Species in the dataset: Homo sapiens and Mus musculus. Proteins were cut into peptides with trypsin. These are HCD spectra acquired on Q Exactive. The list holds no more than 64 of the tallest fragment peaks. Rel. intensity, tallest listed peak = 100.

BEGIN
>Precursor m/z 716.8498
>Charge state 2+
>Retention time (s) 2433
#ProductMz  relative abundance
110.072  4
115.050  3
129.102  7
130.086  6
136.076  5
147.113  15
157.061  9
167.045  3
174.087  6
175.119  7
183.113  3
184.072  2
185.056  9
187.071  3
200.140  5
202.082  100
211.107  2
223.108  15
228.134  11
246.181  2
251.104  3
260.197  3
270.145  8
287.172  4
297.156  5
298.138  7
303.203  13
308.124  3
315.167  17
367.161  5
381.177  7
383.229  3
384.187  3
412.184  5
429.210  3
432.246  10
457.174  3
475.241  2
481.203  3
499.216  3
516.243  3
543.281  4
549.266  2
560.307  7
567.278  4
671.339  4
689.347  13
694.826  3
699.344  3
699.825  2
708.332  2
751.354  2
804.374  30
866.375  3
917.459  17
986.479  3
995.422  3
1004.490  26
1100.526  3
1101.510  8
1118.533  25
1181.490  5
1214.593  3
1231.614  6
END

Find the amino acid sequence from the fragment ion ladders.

The neutral mass of the precursor (m/z 716.8498, 2+) is 1431.685 Da.

Beginning at water plus a proton (19.018), read the y ions from the C-terminus:
y1 147.113: +128.095 = K
y2 246.181: +99.068 = V
y3 303.203: +57.022 = G
y4 432.246: +129.043 = E
y5 560.307: +128.061 = Q
y6 689.347: +129.040 = E
y7 804.374: +115.027 = D
y8 917.459: +113.085 = L/I
y9 1004.490: +87.031 = S
y10 1118.533: +114.043 = N
y11 1231.614: +113.081 = L/I
Difference between MH+ and the last y ion: 201.08 = tentatively N + S, order unknown

Start at 1.007 (a proton) and follow the b series from the N-terminus:
b2 202.082: +201.075 = tentatively N + S, order unknown
b3 315.167: +113.085 = L/I
b4 429.210: +114.043 = N
b5 516.243: +87.033 = S

Result: [201.075]LNSLDEQEGVK, incomplete where a mass is shown. I and L are not distinguished.

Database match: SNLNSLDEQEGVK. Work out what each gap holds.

Gap 201.075 -> SN (201.075)
Its calculated mass is 1431.684 Da, and the precursor gives 1431.685.

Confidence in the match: 0.99
Fragment matches:
129.102,y1-H2O
130.086,y1-NH3
147.113,y1
174.087,a2
184.072,b2-H2O
185.056,b2-NH3
187.071,internal-EG
200.140,internal-NL-CO
202.082,b2
228.134,internal-NL
246.181,y2
287.172,a3
297.156,b3-H2O
298.138,b3-NH3
303.203,y3
315.167,b3
412.184,b4-NH3
429.210,b4
432.246,y4
499.216,b5-NH3
516.243,b5
543.281,y5-NH3
560.307,y5
671.339,y6-H2O
689.347,y6
708.332,prec-NH3++
804.374,y7
917.459,y8
986.479,y9-H2O
1004.490,y9
1100.526,y10-H2O
1101.510,y10-NH3
1118.533,y10
1214.593,y11-NH3
1231.614,y11